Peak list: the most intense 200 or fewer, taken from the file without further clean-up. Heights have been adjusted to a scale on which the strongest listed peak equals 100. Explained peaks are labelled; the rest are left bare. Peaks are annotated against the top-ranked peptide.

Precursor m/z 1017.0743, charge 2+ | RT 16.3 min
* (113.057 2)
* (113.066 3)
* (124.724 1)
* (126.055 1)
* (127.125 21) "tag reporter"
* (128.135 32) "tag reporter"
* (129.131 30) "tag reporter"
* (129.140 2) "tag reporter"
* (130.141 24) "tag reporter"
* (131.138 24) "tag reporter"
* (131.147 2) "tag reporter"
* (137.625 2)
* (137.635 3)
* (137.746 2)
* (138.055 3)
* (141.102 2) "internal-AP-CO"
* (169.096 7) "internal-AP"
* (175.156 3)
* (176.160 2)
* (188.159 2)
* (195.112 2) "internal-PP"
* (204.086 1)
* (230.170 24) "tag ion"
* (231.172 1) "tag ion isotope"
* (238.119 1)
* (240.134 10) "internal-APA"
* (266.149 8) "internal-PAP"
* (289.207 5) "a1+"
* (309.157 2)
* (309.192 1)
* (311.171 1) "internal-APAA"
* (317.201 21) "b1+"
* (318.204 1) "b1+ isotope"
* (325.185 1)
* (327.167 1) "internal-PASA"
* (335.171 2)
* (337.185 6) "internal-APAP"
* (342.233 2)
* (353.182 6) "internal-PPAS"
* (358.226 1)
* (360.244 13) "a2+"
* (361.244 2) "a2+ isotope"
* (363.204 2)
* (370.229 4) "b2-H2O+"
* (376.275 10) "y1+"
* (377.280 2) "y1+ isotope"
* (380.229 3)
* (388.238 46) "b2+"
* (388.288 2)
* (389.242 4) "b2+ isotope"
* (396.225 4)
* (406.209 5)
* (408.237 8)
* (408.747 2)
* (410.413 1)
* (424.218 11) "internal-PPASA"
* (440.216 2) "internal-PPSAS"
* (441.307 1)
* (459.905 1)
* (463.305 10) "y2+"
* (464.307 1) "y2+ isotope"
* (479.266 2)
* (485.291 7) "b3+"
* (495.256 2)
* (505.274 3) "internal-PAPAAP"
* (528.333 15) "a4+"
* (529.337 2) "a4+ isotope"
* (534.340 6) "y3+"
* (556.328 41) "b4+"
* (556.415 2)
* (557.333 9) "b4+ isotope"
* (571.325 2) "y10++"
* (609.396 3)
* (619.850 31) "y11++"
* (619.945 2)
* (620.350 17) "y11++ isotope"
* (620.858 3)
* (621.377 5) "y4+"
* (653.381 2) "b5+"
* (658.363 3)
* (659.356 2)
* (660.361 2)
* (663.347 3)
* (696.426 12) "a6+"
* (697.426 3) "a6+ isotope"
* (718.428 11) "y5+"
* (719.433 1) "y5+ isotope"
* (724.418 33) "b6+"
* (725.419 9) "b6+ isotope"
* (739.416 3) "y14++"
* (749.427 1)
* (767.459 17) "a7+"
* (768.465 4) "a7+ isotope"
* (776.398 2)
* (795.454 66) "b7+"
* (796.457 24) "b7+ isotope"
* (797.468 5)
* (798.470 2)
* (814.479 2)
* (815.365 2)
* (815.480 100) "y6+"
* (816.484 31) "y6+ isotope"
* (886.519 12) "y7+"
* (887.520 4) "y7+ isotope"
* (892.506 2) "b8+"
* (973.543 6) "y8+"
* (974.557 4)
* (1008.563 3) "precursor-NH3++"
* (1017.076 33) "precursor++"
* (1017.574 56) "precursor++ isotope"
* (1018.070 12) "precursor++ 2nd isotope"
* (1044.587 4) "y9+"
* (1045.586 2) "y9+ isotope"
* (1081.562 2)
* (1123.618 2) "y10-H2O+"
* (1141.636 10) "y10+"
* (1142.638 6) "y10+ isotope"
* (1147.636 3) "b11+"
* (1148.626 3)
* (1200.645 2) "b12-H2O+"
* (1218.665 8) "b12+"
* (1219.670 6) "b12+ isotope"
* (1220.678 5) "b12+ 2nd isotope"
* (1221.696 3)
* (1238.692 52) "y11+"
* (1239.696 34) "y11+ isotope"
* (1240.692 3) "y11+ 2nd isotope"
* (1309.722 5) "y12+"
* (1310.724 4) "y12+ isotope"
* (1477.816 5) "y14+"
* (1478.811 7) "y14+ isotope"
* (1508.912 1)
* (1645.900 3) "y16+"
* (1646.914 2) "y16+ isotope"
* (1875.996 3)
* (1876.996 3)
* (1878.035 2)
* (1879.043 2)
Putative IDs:
  [+229.1629]-SAPAPAAPPASAPPSASK[+229.1629] (prob. 99%)
Modifications: a TMT 6/10/11-plex tag on the N-terminus and a TMT 6/10/11-plex tag on K18
Chemical formula: C85[13C]8H151N21[15N]2O27
Precursor mass error: -0.9 ppm
Explained intensity: 90%
Bond coverage: 17 of 17
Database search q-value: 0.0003
Species: Gallus gallus
Order not shown by the fragments: none

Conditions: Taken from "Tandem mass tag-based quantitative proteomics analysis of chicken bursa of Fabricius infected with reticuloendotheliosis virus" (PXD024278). Sample: Gallus gallus. The study examines how reticuloendotheliosis virus infection changes the proteome of the chicken bursa of Fabricius over time. Uninfected control chickens were compared with chickens 7, 14, 21 and 28 days after intraperitoneal infection, three chickens per group, using TMT labelling with all groups pooled in each multiplexed set. Digestion was done with trypsin. These are HCD spectra acquired on Q Exactive Plus.